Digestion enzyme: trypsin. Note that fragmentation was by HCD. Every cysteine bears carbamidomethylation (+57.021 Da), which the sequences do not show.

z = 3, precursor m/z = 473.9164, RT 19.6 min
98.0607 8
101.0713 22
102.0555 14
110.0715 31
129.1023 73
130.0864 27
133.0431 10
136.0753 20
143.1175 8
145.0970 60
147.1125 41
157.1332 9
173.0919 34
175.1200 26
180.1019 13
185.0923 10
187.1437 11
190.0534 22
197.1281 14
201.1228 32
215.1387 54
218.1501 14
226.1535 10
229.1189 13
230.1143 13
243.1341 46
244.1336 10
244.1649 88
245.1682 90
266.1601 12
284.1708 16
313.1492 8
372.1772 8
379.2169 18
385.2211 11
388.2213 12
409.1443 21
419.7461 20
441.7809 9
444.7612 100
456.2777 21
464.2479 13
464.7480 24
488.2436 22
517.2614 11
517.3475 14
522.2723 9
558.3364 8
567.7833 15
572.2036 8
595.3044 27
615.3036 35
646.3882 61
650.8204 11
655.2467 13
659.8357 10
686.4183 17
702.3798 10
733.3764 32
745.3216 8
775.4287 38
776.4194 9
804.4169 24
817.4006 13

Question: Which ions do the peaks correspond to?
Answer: 147.11 y1; 284.17 y2; 522.27 y4; 733.38 y6; 804.42 y7; 517.26 y9^2+; 567.78 y10^2+; 659.84 y12^2+; 173.09 b2; 129.10 y1-18; 130.09 y1-17; 266.16 y2-18; 145.10 a2; 313.15 internal-PNT; 101.07 imm Q; 110.07 imm H

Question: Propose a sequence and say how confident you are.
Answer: TAITTQAPNTHHK (high)